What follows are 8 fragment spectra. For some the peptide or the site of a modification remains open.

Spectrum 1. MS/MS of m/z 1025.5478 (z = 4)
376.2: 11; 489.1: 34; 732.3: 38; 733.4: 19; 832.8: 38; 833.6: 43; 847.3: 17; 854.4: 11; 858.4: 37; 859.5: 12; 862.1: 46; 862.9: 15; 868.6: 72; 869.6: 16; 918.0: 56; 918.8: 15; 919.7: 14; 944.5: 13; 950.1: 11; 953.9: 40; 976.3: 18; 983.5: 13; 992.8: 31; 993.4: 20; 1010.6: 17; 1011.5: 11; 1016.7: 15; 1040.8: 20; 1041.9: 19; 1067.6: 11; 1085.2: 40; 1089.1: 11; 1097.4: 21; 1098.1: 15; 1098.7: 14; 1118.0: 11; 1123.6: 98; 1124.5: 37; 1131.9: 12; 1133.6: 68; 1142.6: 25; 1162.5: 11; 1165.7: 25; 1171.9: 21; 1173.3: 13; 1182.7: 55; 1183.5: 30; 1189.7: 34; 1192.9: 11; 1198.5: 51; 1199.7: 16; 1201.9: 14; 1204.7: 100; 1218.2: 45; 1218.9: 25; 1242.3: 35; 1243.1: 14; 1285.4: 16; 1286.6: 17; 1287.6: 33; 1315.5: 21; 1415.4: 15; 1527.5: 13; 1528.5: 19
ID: [TMT6plex]-QTIGN[Ammonia-loss]SC[Carbamidomethyl]GTIGLIHAVANNQDK[TMT6plex]LEFEDGSVLK[TMT6plex]
P(correct): 45%
Alternatives: [TMT6plex]-Q[Ammonia-loss]TIGNSC[Carbamidomethyl]GTIGLIHAVANNQDK[TMT6plex]LEFEDGSVLK[TMT6plex] 25%
Localization is not certain.
Labelled peaks, assuming the first: y1 = 376.2, y2 = 489.1, y5 = 732.3, y5 M+1 = 733.4, b14²⁺ = 832.8, y6 = 847.3, y19³⁺ = 858.4, y11²⁺ = 862.1, b15²⁺ = 868.6, b16²⁺ = 918.0, b17-H2O²⁺ = 944.5, b23³⁺ = 950.1, b17²⁺ = 953.9, y7 = 976.3, y13²⁺ = 983.5, b24³⁺ = 992.8, b18²⁺ = 1010.6, b19²⁺ = 1067.6, y15²⁺ = 1097.4, y8 = 1123.6, y8 M+1 = 1124.5, b20²⁺ = 1131.9, y16²⁺ = 1133.6, y17²⁺ = 1182.7, y18²⁺ = 1218.2, y19²⁺ = 1286.6, b13 = 1527.5

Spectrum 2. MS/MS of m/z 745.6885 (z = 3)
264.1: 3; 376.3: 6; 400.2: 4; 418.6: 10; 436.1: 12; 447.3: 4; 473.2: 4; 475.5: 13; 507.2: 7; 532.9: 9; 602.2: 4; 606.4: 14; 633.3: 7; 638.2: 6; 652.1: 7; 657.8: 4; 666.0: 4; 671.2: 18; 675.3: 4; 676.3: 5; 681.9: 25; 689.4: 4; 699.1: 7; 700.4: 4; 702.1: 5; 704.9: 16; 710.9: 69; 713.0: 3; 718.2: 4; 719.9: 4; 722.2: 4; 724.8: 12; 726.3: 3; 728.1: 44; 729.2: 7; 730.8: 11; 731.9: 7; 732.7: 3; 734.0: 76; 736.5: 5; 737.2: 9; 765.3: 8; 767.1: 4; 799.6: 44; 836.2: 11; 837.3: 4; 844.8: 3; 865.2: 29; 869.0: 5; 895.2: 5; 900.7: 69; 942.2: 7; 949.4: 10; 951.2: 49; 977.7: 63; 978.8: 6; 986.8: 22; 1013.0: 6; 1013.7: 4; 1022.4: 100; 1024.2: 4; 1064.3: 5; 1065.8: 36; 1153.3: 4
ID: [TMT6plex]-LC[Carbamidomethyl]YVALDFEQEMATAASS
P(correct): 90%
Labelled peaks: y3 = 264.1, b5²⁺ = 418.6, y5 = 436.1, y6 = 507.2, b7²⁺ = 532.9, b8²⁺ = 606.4, b9²⁺ = 671.2, a4 = 737.2, b4 = 765.3, y8 = 767.1, b11²⁺ = 799.6, b5 = 836.2, b5 M+1 = 837.3, b12²⁺ = 865.2, y9 = 895.2, b13²⁺ = 900.7, b6 = 949.4, b14²⁺ = 951.2, b15-H2O²⁺ = 977.7, b15²⁺ = 986.8, b16²⁺ = 1022.4, y10 = 1024.2, b17²⁺ = 1065.8

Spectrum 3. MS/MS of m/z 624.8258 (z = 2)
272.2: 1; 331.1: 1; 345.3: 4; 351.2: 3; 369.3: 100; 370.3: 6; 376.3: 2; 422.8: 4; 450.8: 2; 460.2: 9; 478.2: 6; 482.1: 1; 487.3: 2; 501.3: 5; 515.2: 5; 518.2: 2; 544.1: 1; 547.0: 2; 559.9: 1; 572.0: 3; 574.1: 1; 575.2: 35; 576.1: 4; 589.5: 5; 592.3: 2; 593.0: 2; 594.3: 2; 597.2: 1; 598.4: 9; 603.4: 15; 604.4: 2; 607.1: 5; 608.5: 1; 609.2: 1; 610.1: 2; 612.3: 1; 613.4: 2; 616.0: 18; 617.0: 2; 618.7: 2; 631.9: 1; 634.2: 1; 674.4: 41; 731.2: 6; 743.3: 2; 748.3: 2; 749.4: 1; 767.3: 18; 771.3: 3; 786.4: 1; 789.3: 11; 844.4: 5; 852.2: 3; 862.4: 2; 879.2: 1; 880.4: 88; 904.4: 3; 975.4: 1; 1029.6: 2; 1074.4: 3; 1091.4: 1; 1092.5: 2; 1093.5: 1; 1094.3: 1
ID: [TMT6plex]-TAVC[Trioxidation]DIPPR
P(correct): 85%
Labelled peaks: y3-H2O = 351.2, y3 = 369.3, y3 M+1 = 370.3, b3 = 501.3, parent-H2O²⁺ = 616.0, y6-NH3 = 731.2, y6 = 748.3, b5 = 767.3, b6 = 880.4, b8 = 1074.4

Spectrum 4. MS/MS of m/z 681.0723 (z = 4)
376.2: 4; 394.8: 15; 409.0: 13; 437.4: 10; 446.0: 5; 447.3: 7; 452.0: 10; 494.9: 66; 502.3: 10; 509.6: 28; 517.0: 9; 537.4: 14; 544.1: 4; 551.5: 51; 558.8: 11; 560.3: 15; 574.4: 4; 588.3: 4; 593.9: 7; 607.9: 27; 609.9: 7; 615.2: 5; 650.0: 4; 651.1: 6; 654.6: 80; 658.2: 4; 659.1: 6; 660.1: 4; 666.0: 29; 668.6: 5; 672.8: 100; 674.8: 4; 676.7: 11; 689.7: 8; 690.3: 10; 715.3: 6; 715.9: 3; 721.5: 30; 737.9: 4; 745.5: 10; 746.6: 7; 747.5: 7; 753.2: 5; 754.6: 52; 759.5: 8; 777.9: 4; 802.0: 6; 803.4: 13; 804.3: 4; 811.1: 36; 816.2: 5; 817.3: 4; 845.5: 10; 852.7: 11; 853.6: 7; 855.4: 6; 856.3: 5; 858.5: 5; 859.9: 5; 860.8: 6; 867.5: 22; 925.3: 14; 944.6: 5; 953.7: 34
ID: no reliable match

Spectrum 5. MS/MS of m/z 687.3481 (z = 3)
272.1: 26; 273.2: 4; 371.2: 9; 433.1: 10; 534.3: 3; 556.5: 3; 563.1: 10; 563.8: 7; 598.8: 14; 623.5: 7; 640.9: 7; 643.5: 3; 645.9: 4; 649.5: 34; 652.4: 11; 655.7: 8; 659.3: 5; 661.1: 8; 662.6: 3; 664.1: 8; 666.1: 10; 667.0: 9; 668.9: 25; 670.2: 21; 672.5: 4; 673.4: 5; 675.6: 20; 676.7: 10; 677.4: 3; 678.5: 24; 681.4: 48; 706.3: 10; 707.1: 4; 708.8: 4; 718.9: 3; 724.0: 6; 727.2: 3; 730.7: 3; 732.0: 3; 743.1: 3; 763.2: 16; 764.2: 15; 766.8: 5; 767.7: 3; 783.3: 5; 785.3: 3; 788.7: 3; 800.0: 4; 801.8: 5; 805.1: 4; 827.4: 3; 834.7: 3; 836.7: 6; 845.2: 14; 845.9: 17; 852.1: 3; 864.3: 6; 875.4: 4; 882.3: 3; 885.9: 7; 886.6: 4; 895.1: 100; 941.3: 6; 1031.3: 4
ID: [TMT6plex]-INVYYNEATGGN[Deamidated]YVPR
P(correct): 90%
Labelled peaks: y2 = 272.1, y3 = 371.2, y8²⁺ = 433.1, y4 = 534.3, b3 = 556.5, b8²⁺ = 598.8, b9²⁺ = 649.5, b10-H2O²⁺ = 668.9, parent-H2O³⁺ = 681.4, y6 = 706.3, y6 M+1 = 707.1, y7 = 763.2, b13²⁺ = 845.9, b14²⁺ = 895.1

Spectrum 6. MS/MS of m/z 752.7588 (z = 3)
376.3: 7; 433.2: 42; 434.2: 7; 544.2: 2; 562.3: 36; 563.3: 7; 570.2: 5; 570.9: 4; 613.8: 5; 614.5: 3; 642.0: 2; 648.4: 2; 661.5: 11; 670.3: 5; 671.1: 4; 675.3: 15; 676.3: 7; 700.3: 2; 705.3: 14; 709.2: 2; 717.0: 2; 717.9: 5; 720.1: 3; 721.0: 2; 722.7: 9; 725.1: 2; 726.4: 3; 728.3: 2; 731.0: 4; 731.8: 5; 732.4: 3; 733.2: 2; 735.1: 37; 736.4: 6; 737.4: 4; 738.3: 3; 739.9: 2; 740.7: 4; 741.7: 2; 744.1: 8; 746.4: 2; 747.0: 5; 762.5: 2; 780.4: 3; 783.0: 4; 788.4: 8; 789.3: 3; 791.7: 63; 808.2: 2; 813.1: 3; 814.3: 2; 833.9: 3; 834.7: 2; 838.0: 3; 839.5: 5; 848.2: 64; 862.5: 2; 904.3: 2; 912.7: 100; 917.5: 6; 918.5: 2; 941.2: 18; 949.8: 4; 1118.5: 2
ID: [TMT6plex]-VSH[Carbamidomethyl]VSTGGGASLELLEGK[TMT6plex]
P(correct): 65%
Labelled peaks: y1 = 376.3, y2 = 433.2, y2 M+1 = 434.2, y3 = 562.3, y3 M+1 = 563.3, b10²⁺ = 570.2, b11²⁺ = 613.8, b12-H2O²⁺ = 661.5, b12²⁺ = 670.3, y4 = 675.3, y4 M+1 = 676.3, y13²⁺ = 731.0, b13²⁺ = 735.1, y5 = 788.4, y5 M+1 = 789.3, b14²⁺ = 791.7, b15²⁺ = 848.2, b16²⁺ = 912.7, y6 = 917.5, y6 M+1 = 918.5, b17²⁺ = 941.2

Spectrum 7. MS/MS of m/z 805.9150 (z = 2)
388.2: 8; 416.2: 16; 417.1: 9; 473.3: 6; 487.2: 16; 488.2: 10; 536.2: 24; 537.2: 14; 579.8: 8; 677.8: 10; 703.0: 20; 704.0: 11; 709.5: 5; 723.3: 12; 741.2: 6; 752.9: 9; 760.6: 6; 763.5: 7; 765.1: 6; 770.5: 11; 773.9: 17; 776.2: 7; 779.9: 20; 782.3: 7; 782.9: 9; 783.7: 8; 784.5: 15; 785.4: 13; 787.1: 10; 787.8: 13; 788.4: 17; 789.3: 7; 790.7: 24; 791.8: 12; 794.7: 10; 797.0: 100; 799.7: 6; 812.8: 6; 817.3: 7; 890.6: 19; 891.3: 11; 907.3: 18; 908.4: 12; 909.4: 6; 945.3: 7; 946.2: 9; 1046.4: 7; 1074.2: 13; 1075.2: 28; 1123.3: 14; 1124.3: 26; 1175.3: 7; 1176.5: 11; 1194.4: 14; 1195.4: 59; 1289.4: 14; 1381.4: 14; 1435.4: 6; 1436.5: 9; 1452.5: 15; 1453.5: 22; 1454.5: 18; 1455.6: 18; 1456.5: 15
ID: [TMT6plex]-WASENQETLFR isolated at M+1
P(correct): 99%
Labelled peaks: a1 = 388.2, b1 = 416.2, b2 = 487.2, y4 = 536.2, b4 = 703.0, b4 M+1 = 704.0, y6-NH3 = 776.2, b5 = 817.3, y7 = 907.3, y7 M+1 = 908.4, b6 = 945.3, a7 = 1046.4, b7 = 1074.2, y9 = 1123.3, b8 = 1175.3, y10-H2O = 1176.5, y10 = 1194.4, b10 = 1435.4

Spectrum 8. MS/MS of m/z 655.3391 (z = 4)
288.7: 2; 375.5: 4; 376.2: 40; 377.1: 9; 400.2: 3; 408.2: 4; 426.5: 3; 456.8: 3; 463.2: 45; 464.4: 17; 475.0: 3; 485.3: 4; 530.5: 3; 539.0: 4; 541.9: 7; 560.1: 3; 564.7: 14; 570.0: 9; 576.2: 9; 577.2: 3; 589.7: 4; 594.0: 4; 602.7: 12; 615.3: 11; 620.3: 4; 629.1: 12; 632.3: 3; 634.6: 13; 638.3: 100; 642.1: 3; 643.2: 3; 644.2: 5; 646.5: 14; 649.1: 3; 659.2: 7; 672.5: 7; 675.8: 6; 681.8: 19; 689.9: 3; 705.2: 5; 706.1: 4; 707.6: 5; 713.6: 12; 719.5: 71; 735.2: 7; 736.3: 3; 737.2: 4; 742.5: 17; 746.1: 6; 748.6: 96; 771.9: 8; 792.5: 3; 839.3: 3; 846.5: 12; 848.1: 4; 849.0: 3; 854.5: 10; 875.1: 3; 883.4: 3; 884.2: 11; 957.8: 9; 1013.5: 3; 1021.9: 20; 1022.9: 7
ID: [TMT6plex]-QTTVSN[Deamidated]SQQAYQEAFEISK[TMT6plex]
P(correct): 85%
Alternatives: [TMT6plex]-QTTVSNSQ[Deamidated]QAYQEAFEISK[TMT6plex] 5%
Localization is not certain.
Labelled peaks, assuming the first: y1 = 376.2, y1 M+1 = 377.1, y2 = 463.2, b3 = 560.1, y3 = 576.2, y3 M+1 = 577.2, b9²⁺ = 602.7, b10²⁺ = 638.3, b4 = 659.2, y4 = 705.2, b11²⁺ = 719.5, y11²⁺ = 771.9, b14²⁺ = 884.2, b15²⁺ = 957.8, b16²⁺ = 1021.9

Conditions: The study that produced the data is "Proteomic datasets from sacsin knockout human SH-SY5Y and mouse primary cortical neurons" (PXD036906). The sample is from Mus musculus. The study asks how loss of sacsin, the protein mutated in the inherited cerebellar ataxia ARSACS, causes cellular deficits. Sacsin knockout and wild type human SH-SY5Y cells and mouse primary cortical neurons were profiled by proteome, phosphoproteome, kinome and surfaceome analyses. The single run here is a TMT-multiplexed primary neuron proteome search result that combines both genotypes. Proteins were proteolysed with trypsin. Frag. method: CID. Expect fragment mass errors of up to 0.5 m/z.